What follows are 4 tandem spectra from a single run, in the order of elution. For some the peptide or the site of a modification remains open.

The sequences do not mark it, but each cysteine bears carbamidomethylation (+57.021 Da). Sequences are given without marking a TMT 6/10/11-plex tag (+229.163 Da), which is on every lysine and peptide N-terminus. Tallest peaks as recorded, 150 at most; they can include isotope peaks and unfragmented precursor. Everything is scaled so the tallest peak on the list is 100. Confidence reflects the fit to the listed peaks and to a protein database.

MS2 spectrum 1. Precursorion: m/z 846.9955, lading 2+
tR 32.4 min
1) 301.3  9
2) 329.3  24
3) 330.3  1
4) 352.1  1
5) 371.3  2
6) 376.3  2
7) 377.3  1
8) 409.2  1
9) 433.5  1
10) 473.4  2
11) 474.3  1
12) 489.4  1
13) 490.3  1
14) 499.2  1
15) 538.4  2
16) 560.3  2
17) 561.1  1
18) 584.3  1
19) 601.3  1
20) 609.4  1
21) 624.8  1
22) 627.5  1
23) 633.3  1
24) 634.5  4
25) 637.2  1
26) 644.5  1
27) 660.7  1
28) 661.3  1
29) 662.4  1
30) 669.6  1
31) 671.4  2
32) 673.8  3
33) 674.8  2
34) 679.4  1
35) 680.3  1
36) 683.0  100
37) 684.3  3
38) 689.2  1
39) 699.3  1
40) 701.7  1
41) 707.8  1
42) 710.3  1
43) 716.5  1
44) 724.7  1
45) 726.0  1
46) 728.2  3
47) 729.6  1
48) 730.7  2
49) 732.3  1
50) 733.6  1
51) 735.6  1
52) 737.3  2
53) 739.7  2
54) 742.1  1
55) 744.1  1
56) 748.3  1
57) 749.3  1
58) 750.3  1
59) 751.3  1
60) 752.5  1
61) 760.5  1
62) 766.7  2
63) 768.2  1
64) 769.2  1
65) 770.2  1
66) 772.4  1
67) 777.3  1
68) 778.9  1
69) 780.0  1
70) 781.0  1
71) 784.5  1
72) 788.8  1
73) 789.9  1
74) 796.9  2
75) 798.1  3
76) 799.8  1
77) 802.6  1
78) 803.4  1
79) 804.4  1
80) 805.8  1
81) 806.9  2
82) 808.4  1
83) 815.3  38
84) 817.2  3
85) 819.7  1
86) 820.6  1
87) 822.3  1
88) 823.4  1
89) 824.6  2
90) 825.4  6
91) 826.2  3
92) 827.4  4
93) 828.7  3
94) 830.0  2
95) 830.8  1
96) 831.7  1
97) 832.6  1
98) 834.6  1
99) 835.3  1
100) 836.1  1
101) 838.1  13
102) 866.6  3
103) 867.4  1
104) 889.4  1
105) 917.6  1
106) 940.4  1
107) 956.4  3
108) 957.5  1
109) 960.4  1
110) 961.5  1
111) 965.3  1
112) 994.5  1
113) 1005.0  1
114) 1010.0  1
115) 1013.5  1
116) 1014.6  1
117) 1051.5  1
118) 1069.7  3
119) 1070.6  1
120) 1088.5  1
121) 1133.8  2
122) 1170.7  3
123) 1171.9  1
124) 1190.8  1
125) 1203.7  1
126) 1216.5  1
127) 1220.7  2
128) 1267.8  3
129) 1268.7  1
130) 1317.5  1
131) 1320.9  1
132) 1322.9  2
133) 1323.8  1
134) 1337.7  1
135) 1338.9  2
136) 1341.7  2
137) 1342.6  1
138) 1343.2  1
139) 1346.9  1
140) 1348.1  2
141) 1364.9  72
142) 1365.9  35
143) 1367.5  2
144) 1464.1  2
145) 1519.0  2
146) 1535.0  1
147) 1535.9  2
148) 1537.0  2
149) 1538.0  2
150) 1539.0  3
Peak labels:
y7: 827.4
y8 +E: 956.4
y9 +L: 1069.7
y10 +T: 1170.7
y11 +P: 1267.8
y11^2: 634.5
y12 +P: 1364.9
y12^2: 683.0
b1 +V: 329.3
b6: 866.6
b10: 1322.9
a1: 301.3
precursor-H2O^2: 838.1
y8+i: 957.5
y9+i: 1070.6
y11+i: 1268.7
b10+i: 1323.8
y12+i: 1365.9
Leading candidate: VPPTLEVTQQPVR
Confidence: 99%
Observed mass: 1691.976 Da

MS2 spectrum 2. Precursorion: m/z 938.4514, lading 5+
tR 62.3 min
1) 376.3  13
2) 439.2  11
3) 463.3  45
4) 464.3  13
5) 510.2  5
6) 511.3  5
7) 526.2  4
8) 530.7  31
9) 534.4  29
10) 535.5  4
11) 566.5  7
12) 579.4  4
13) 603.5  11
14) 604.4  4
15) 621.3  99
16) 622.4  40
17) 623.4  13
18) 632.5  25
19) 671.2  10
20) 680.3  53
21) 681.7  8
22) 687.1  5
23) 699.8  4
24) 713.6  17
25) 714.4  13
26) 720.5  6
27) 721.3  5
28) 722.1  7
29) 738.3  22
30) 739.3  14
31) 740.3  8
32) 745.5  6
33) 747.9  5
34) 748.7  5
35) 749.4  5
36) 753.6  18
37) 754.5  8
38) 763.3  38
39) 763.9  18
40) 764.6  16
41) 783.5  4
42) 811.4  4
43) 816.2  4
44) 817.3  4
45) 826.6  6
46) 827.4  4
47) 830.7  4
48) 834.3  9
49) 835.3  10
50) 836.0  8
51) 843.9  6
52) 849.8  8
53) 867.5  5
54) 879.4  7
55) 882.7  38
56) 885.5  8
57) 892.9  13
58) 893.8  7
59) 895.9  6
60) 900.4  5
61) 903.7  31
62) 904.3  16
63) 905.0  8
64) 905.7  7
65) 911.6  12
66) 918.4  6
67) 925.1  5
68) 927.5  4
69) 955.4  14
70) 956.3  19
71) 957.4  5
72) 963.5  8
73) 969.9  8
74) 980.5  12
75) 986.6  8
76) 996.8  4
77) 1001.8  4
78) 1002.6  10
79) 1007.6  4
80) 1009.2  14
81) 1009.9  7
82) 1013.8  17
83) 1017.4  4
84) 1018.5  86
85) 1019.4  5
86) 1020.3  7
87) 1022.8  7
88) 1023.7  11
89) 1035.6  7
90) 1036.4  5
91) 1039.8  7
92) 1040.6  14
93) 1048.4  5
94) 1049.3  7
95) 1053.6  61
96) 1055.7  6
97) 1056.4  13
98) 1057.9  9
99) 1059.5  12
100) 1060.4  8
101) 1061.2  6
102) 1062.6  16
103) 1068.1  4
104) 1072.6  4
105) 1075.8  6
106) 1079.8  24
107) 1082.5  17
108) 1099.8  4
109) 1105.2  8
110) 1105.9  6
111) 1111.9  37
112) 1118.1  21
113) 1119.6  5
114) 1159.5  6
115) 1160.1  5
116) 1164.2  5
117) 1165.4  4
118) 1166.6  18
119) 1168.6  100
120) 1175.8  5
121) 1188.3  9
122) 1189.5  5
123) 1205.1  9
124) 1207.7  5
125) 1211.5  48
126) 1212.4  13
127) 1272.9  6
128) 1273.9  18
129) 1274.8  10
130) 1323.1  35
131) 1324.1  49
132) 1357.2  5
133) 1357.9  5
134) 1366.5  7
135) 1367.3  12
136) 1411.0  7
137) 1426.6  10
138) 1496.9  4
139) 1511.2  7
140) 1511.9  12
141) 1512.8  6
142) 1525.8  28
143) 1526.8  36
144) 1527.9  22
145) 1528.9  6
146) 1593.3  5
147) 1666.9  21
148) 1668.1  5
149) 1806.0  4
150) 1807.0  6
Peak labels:
y1 +K: 376.3
y2 +S: 463.3
y3 +A: 534.4
y4 +S: 621.3
y5 +V: 720.5
y6 +N: 834.3
y8 +PQ: 1059.5
y8^2: 530.7
y11^2 +PMA: 680.3
y12^2 +M[Oxidation]: 753.6
y13^2 +Y: 835.3
b8: 1166.6
b9^2 +P: 632.5
b10 +Y: 1426.6
b11 +V: 1525.8
b14^2 +PMR: 955.4
b22^2: 1323.1
y4-H2O: 603.5
b6-H2O: 918.4
y2+i: 464.3
y4+i: 622.4
y8+i: 1060.4
Leading candidate: AFDEDEDDPYVPMRPGVATPLVSSSDYM[Oxidation]PMAPQNVSASK
Confidence: 45%
Close rivals: AFDEDEDDPYVPMRPGVATPLVSSSDYMPM[Oxidation]APQNVSASK, probability 30%; AFDEDEDDPYVPM[Oxidation]RPGVATPLVSSSDYMPMAPQNVSASK, probability 15%
The site of the modification is ambiguous.
Observed mass: 4687.221 Da

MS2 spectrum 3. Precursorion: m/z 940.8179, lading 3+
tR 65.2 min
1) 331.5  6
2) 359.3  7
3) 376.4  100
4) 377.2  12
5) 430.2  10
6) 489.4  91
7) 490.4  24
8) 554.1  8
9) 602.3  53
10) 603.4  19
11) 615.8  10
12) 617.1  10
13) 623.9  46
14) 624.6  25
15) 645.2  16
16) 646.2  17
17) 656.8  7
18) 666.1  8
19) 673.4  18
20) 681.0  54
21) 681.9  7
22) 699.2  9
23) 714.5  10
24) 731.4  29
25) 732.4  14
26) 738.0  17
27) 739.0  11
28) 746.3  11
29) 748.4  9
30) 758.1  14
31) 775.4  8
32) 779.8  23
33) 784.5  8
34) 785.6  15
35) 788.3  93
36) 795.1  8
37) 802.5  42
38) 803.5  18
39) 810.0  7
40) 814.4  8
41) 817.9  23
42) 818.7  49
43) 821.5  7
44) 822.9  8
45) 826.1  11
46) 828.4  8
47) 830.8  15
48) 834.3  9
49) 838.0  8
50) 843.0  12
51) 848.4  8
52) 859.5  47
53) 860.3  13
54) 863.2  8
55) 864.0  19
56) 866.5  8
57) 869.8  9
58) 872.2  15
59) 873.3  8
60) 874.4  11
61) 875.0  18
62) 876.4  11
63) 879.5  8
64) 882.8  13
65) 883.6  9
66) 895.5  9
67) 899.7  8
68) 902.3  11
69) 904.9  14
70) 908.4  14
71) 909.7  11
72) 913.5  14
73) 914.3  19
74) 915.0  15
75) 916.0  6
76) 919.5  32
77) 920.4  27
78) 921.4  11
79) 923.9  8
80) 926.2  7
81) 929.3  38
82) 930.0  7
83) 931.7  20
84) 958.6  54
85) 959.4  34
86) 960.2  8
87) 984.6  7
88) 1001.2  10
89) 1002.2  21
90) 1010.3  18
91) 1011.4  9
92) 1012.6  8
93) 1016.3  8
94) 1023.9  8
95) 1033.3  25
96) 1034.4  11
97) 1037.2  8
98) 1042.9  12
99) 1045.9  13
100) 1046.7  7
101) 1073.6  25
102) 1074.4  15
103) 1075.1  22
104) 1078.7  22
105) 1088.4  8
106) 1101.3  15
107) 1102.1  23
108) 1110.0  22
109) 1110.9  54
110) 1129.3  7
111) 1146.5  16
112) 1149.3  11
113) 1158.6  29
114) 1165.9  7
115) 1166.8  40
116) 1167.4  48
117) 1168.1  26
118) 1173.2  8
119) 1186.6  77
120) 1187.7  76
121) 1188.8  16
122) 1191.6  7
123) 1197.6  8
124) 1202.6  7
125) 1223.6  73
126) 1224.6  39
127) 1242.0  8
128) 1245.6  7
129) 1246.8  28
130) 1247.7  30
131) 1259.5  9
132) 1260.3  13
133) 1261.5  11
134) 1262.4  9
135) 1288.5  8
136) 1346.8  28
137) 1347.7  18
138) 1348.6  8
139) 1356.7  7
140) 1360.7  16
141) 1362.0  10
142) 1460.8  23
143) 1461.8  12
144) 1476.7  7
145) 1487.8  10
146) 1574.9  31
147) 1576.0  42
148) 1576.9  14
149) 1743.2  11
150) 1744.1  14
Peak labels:
y1 +K: 376.4
y2 +L: 489.4
y3 +I: 602.3
y4 +E: 731.4
y5 +A: 802.5
y6 +E: 931.7
y7 +M[Oxidation]: 1078.7
y9 +PA: 1246.8
y9^2: 623.9
y10 +N: 1360.7
y10^2: 681.0
y11^2 +N: 738.0
y12^2 +C: 817.9
b5: 673.4
b6 +W: 859.5
b7 +V: 958.6
b8 +D: 1073.6
b9 +I: 1186.6
b10 +C: 1346.8
b11 +N: 1460.8
b12 +N: 1574.9
b12^2: 788.3
b14^2 +PA: 872.2
b16^2 +M[Oxidation]E: 1010.3
b18^2 +AE: 1110.0
b19^2 +I: 1166.8
b20^2 +L: 1223.6
y1-NH3: 359.3
y4-NH3: 714.5
y5-H2O: 784.5
y1+i: 377.2
y2+i: 490.4
y3+i: 603.4
y4+i: 732.4
y5+i: 803.5
b6+i: 860.3
b7+i: 959.4
b8+i: 1074.4
b10+i: 1347.7
b11+i: 1461.8
Leading candidate: GVEGTWVDICNNPAM[Oxidation]EAEILK
Confidence: 99%
Observed mass: 2819.432 Da

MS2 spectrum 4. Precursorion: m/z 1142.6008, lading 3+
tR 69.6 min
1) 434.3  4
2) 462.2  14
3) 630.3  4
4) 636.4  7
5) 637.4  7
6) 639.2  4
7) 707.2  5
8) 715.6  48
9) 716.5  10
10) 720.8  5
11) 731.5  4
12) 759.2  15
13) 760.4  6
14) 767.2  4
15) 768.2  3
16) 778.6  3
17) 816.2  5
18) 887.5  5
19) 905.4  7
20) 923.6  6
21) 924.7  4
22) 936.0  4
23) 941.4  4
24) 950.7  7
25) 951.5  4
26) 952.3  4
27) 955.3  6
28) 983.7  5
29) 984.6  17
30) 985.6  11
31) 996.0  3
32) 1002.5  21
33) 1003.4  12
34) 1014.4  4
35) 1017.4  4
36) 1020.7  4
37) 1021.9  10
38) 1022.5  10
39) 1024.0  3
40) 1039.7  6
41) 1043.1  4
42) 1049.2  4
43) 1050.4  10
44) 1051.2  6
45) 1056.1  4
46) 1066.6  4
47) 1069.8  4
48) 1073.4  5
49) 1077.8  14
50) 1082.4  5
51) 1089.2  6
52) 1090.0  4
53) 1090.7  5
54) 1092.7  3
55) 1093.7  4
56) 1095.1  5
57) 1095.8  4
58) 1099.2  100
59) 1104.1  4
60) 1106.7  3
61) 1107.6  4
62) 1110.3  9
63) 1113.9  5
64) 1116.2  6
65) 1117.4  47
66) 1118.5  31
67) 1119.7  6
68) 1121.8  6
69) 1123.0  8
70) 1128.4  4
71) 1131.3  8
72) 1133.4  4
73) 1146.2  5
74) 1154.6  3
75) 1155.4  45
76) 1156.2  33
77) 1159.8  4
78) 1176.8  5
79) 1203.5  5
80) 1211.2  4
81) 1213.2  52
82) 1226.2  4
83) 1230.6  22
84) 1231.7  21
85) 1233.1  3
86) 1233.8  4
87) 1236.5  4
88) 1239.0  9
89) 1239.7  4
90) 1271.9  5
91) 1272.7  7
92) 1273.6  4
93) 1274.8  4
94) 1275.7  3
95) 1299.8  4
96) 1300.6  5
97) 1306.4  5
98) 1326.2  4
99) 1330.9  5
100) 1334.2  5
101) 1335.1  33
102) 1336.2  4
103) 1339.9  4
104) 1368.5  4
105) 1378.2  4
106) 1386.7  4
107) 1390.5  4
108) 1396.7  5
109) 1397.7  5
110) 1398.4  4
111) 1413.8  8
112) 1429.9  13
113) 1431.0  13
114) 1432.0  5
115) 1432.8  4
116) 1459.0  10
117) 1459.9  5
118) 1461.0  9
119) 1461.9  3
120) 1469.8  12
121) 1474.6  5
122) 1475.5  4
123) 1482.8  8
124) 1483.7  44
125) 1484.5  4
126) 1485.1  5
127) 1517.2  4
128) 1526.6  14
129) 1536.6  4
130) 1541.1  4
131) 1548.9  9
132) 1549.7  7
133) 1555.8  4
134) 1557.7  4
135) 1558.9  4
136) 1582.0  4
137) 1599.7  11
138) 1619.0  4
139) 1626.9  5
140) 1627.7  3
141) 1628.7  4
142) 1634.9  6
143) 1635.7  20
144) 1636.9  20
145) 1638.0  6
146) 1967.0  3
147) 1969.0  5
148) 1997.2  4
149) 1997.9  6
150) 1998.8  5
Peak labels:
y3 +FLK: 636.4
y10: 1429.9
y10^2: 715.6
y13^2 +TWE: 923.6
y15^2 +PV: 1021.9
y16^2 +G: 1050.4
y18^2 +IP: 1155.4
y22^2: 1334.2
y25^2 +PAE: 1482.8
b2 +TM: 462.2
b4 +PA: 630.3
b5 +E: 759.2
b8 +GAD: 1002.5
b9 +D: 1117.4
b10 +I: 1230.6
b21^2: 1239.0
b5+i: 760.4
b8+i: 1003.4
b9+i: 1118.5
b10+i: 1231.7
y10+i: 1431.0
Leading candidate: TMPAEGADDIPGPVTWEPRPENSIFLK
Confidence: 99%
Observed mass: 3424.781 Da

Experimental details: Material from Homo sapiens was analysed. Sample conditions: material: cells (streptavidin-enriched proximity-labeled proteins); genotype: doxycycline-inducible AT1R-APEX overexpression; extract: biotin-streptavidin enrichment; method: TMT multiplexed labeling, Orbitrap. Digestion was done with trypsin. Peptide fragmentation: CID. Fragment m/z values are accurate only to about 0.5.